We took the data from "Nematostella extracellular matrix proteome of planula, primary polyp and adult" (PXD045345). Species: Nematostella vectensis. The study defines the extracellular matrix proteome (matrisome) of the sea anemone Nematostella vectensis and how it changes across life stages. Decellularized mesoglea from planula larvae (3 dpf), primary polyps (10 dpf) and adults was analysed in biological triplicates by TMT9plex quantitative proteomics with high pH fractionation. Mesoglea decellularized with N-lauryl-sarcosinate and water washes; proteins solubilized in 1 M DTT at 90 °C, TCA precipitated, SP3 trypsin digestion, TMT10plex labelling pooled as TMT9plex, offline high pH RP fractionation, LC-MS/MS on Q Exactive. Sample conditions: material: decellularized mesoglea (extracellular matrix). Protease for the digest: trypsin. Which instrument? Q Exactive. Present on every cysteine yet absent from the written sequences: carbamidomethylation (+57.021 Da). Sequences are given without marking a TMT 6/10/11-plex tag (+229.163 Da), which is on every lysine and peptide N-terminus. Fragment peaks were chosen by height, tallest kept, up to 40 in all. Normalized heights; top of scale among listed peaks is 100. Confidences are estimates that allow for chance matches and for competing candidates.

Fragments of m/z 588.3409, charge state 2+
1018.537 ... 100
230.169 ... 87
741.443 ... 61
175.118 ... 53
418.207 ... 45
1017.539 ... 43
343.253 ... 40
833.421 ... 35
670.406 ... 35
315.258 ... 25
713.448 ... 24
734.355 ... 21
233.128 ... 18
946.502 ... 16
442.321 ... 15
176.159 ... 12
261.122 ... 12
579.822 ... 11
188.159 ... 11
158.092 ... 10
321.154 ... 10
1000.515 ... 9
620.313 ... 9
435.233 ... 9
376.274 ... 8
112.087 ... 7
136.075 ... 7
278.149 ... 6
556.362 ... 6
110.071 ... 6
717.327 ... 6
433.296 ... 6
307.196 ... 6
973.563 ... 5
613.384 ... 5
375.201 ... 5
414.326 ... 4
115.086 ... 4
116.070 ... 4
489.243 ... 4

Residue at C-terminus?
That is arginine (R).

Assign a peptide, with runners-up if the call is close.
LVNGGAPYR
Chance of being right: 99%

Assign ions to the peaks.
* 230.17 = intact tag
* 741.44 = b6
* 175.12 = y1
* 418.21 = y3-NH3
* 343.25 = b1
* 833.42 = y8
* 670.41 = b5
* 315.26 = a1
* 713.45 = a6
* 734.36 = y7
* 233.13 = internal PY-CO
* 442.32 = b2
* 261.12 = internal PY
* 579.82 = p-NH3++
* 158.09 = y1-NH3
* 321.15 = y2-NH3
* 620.31 = y6
* 435.23 = y3
* 112.09 = immonium R-NH3
* 136.08 = immonium Y
* 556.36 = b3
* 717.33 = y7-NH3
* 613.38 = b4
* 414.33 = a2
* 489.24 = y4-NH3

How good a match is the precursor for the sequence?
The m/z should be 588.3403 in theory, so the error is +0.9 ppm.